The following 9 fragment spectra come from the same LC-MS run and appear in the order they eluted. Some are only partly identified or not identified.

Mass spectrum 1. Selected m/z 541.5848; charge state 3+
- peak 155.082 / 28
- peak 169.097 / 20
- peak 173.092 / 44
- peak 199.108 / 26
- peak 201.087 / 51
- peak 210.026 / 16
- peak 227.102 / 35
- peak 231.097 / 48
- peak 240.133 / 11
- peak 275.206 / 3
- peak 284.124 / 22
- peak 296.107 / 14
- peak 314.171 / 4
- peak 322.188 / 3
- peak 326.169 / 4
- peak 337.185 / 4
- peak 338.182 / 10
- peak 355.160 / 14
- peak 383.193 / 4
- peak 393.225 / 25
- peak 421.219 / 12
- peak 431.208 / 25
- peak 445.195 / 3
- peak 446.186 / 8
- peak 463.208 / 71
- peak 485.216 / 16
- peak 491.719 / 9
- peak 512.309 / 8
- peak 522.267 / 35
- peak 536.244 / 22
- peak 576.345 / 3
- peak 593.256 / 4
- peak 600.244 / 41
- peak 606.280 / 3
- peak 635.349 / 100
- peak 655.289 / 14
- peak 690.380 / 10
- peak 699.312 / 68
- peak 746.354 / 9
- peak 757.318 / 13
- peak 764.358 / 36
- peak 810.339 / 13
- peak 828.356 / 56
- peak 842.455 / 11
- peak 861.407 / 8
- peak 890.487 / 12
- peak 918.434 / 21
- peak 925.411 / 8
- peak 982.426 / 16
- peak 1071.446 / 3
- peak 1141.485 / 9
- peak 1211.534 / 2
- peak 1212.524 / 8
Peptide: AELPAADQ(+0.98)C(+57.02)EDFKK
How sure: 0.50
Peak labels: {"275.21": "y2", "1141.49": "y9", "1212.52": "y10", "655.29": "y11 2+", "201.09": "b2", "314.17": "b3", "173.09": "a2"}

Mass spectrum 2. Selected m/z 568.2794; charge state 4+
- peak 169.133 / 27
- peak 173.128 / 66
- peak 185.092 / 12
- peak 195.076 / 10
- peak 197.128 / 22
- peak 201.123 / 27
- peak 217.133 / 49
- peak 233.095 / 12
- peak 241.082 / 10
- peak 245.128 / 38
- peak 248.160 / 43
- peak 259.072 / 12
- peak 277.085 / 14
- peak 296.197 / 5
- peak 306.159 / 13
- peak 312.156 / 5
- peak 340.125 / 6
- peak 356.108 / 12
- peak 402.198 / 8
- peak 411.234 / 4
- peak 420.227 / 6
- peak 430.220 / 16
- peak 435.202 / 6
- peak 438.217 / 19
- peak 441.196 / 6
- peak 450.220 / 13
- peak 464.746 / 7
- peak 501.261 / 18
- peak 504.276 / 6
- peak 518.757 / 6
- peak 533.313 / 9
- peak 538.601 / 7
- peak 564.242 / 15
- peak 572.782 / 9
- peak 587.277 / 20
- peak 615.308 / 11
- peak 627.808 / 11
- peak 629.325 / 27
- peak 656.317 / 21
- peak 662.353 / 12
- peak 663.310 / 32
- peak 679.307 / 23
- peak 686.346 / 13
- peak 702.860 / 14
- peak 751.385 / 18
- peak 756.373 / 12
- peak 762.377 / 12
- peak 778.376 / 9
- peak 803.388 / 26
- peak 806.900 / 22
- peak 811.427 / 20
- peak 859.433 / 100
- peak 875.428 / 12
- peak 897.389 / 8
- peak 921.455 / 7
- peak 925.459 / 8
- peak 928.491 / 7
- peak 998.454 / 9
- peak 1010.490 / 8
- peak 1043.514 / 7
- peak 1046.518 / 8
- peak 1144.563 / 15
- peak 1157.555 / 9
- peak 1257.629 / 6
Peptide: GLEEDITSIHQDKPSDQTQK selected as M+1
How sure: 0.90
Peak labels: {"504.28": "y4", "803.39": "y7", "402.20": "y7 2+", "1046.52": "y9", "656.32": "y11 2+", "756.37": "y13 2+", "806.90": "y14 2+"}

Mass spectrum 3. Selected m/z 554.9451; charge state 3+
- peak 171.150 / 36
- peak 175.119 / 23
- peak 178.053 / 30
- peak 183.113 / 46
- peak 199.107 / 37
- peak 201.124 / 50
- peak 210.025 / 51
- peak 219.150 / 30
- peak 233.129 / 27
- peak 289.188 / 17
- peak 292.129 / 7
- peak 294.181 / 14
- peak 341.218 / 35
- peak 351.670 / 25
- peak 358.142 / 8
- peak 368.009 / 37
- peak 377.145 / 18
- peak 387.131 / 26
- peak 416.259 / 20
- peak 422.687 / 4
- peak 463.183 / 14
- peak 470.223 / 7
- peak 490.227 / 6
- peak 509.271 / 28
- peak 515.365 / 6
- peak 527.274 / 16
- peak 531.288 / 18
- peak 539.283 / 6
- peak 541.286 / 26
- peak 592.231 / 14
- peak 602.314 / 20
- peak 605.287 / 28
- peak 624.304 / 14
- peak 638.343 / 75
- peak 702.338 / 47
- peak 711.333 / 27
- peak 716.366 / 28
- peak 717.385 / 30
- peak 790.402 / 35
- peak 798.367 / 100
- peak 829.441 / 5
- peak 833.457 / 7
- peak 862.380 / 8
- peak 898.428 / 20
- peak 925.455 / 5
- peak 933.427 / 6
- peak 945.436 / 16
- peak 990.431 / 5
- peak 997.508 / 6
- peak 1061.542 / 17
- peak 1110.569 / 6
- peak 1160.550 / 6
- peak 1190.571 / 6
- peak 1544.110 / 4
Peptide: LQPYSDELNADLQR selected as M+1
How sure: 0.90
Peak labels: {"175.12": "y1", "416.26": "y3", "531.29": "y4", "602.31": "y5", "716.37": "y6", "829.44": "y7", "1160.55": "y10"}

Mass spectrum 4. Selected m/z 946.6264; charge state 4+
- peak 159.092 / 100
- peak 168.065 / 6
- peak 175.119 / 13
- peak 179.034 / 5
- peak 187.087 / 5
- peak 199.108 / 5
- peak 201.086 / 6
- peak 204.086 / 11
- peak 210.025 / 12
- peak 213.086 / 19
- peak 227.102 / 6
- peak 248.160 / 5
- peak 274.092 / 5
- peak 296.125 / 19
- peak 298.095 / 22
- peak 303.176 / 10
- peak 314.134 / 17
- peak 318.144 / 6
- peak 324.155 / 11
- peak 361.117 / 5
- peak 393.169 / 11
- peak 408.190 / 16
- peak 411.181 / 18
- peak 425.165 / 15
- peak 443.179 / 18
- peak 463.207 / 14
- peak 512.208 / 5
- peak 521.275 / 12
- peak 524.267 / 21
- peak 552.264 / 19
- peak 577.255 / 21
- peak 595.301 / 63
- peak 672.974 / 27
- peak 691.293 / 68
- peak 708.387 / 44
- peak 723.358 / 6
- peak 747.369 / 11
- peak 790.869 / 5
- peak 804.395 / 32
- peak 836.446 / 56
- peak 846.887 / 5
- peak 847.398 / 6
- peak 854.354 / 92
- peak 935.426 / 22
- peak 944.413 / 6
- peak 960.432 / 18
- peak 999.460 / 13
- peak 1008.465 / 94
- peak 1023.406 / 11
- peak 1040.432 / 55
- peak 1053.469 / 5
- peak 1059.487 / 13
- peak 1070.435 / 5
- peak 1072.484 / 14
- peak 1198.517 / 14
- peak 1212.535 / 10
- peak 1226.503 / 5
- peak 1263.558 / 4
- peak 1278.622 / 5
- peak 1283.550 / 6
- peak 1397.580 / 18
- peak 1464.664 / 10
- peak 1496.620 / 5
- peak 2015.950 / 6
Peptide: FSTFDKDNDQWEESC(+57.02)AEMYGGGWWYNNC(+57.02)QR selected as M+3
How sure: 0.90
Peak labels: {"175.12": "y1", "303.18": "y2", "463.21": "y3", "577.26": "y4", "691.29": "y5", "854.35": "y6", "1040.43": "y7", "1226.50": "y8", "1283.55": "y9", "1397.58": "y11", "1070.44": "b9", "1198.52": "b10", "1023.41": "y7-NH3", "512.21": "y7-NH3 2+", "318.14": "b3-H2O", "361.12": "C(+57.02)AE internal", "159.09": "immonium W"}

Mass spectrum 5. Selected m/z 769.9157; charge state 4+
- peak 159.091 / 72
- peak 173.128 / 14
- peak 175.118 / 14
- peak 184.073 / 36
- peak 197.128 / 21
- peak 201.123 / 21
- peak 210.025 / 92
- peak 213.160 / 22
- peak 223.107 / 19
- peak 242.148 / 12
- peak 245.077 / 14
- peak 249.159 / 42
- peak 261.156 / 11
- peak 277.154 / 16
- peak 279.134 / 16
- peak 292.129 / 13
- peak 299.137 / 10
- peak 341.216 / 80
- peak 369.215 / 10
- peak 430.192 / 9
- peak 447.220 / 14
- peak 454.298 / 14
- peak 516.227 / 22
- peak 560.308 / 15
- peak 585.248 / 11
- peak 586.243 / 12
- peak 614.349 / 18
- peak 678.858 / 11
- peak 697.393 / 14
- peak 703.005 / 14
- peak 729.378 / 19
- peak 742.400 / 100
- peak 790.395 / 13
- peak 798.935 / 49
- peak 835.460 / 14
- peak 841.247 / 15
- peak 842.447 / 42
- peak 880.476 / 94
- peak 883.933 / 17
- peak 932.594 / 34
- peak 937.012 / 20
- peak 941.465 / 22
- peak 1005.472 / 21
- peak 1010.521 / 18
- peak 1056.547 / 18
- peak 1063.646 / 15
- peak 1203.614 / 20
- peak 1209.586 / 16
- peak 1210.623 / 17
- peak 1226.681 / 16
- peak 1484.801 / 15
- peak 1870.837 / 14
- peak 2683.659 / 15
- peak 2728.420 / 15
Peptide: LVQLPTTTDSFLYLGAEYMSTIRSLKK selected as M+1
How sure: 0.90
Peak labels: {"932.59": "y8", "1063.65": "y9", "1226.68": "y10", "742.40": "y13 2+", "798.94": "y14 2+", "880.48": "y15 2+", "937.01": "y16 2+", "842.45": "y22 3+", "213.16": "b2", "341.22": "b3", "454.30": "b4", "1056.55": "b10", "1203.61": "b11", "242.15": "LGA internal", "516.23": "PTTTD internal"}

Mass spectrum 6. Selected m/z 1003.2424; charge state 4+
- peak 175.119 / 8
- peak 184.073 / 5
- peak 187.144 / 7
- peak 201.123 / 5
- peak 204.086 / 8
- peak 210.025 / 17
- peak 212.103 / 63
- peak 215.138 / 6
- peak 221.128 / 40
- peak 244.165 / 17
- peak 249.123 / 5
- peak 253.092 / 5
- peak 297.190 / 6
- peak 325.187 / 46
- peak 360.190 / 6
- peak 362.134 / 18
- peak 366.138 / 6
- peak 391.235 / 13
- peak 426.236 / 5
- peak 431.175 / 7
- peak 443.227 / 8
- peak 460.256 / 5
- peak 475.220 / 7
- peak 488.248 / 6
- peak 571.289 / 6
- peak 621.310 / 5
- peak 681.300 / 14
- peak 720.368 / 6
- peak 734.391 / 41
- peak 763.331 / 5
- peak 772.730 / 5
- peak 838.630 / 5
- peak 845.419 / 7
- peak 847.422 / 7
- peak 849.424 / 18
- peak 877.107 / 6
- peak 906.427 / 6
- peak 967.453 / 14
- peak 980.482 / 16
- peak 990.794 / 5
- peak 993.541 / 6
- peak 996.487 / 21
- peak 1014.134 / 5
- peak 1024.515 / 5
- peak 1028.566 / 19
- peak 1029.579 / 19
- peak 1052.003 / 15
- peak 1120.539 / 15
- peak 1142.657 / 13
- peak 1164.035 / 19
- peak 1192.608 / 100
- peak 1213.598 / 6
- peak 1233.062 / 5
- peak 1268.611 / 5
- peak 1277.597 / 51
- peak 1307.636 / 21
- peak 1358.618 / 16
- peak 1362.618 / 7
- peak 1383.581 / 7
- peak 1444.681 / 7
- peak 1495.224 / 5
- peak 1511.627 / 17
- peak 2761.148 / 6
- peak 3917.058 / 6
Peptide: TFPNLYTLATGLYPESHGIVGNSMHDPVFDANFNLR selected as M+2
How sure: 0.85
Peak labels: {"175.12": "y1", "734.39": "y6", "849.42": "y7", "996.49": "y8", "1192.61": "y10", "1307.64": "y11", "1444.68": "y12", "1052.00": "y19 2+", "1120.54": "y20 2+", "1164.04": "y21 2+", "1358.62": "y24 2+", "249.12": "b2", "221.13": "a2", "325.19": "PNL internal", "488.25": "PNLY internal"}

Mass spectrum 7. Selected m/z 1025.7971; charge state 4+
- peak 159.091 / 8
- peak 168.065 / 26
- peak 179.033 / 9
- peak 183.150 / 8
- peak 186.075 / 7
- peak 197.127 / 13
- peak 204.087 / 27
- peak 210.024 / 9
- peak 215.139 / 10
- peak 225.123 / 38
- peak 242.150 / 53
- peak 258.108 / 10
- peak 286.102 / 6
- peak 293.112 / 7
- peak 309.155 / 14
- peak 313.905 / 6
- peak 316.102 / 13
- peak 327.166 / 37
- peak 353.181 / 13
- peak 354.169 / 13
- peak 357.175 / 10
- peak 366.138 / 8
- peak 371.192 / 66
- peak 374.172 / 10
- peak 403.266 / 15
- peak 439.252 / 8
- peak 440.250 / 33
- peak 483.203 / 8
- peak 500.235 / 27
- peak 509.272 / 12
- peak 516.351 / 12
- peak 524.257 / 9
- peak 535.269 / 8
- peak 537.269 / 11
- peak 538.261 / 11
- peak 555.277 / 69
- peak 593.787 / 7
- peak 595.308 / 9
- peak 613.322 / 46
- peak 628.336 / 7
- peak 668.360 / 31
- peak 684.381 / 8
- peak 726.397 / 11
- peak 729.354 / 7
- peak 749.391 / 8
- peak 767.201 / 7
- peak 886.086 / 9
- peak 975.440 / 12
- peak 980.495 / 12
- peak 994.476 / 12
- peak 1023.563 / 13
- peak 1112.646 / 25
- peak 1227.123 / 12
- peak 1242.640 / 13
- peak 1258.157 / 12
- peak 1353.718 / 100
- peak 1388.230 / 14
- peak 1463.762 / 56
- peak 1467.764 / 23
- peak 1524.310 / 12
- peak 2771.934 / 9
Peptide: IQEIEIPTQLDIPEFTILGFHTVPATTISFDDIKQK selected as M+2
How sure: 0.55
Peak labels: {"403.27": "y3", "516.35": "y4", "980.50": "y8", "1463.76": "y13", "242.15": "b2", "371.19": "b3", "613.32": "b5", "726.40": "b6", "225.12": "b2-NH3", "353.18": "b3-H2O", "354.17": "b3-NH3", "595.31": "b5-H2O", "309.16": "PTQ-H2O internal", "327.17": "PTQ internal", "357.18": "QLD internal", "374.17": "PEF internal", "439.25": "LDIP internal", "440.25": "IPTQ internal", "500.24": "QEIE internal", "555.28": "PTQLD internal", "668.36": "PTQLDI internal"}

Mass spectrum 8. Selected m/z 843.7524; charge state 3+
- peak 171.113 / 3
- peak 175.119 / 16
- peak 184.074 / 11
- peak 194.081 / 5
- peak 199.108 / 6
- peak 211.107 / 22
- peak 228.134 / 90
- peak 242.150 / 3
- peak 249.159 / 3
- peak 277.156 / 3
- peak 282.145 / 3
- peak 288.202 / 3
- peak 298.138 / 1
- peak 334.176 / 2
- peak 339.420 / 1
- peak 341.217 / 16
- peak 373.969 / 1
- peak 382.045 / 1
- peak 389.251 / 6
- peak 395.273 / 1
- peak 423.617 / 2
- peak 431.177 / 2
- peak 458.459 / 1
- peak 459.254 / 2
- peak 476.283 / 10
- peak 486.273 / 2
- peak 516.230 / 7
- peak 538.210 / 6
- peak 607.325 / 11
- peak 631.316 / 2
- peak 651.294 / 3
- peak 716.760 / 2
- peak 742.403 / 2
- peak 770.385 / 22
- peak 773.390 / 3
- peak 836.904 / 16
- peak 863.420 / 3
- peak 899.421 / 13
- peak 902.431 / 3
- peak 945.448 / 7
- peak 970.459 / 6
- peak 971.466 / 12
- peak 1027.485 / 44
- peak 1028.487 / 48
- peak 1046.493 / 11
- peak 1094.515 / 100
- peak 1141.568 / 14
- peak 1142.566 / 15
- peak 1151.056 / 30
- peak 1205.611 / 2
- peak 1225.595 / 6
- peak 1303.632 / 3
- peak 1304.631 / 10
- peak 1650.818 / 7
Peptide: NLLQM(+15.99)TDIYYSPALRNSDLER selected as M+1
How sure: 0.60
Peak labels: {"175.12": "y1", "1094.52": "y18 2+", "1151.06": "y19 2+", "228.13": "b2", "341.22": "b3", "211.11": "b2-NH3", "242.15": "LQ internal", "249.16": "IY-CO internal", "277.16": "IY internal"}

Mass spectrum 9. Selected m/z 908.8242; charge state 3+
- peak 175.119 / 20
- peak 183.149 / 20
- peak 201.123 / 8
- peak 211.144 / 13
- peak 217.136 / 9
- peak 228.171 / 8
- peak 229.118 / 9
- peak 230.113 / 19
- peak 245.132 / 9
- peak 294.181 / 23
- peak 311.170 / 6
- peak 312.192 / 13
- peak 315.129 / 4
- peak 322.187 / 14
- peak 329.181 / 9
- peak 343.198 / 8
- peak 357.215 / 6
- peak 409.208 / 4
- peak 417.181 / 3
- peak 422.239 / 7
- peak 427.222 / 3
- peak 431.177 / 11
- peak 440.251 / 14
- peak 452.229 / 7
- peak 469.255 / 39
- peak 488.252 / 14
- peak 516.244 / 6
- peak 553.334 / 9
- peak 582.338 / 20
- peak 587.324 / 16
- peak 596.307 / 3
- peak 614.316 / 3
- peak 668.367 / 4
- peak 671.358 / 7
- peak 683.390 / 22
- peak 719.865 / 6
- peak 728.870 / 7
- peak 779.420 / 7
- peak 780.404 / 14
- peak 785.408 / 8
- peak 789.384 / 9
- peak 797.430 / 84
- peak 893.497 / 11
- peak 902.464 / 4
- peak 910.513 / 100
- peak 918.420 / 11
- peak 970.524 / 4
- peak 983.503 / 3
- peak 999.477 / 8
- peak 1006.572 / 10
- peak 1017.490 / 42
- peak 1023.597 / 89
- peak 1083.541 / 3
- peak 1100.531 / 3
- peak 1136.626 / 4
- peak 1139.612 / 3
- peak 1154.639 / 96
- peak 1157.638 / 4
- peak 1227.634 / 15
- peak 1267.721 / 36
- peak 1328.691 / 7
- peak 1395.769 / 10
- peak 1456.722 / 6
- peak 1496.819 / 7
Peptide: VKEMVSDLDPLTQLMLINTIFFR selected as M+1
How sure: 0.99
Peak labels: {"175.12": "y1", "322.19": "y2", "469.26": "y3", "582.34": "y4", "683.39": "y5", "797.43": "y6", "910.51": "y7", "1023.60": "y8", "1154.64": "y9", "1267.72": "y10", "1395.77": "y11", "1496.82": "y12", "228.17": "b2", "357.22": "b3", "488.25": "b4", "587.32": "b5", "789.38": "b7", "902.46": "b8", "1017.49": "b9", "1227.63": "b11", "614.32": "b11 2+", "1456.72": "b13", "728.87": "b13 2+", "785.41": "b14 2+", "452.23": "y3-NH3", "779.42": "y6-H2O", "780.40": "y6-NH3", "893.50": "y7-NH3", "1006.57": "y8-NH3", "1136.63": "y9-H2O", "211.14": "b2-NH3", "999.48": "b9-H2O", "719.87": "b13-H2O 2+", "201.12": "DL-CO internal", "217.14": "LM-CO internal", "229.12": "DL internal", "230.11": "TQ internal", "245.13": "LM internal", "294.18": "PLT-H2O internal", "311.17": "INT-H2O internal", "312.19": "PLT internal", "329.18": "INT internal", "343.20": "LTQ internal", "431.18": "SDLD internal", "440.25": "PLTQ internal", "553.33": "PLTQL internal"}

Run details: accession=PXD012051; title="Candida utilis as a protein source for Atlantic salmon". In terms of species, the sample is from Salmo salar. Cleavage enzyme: trypsin. Instrument: Q Exactive.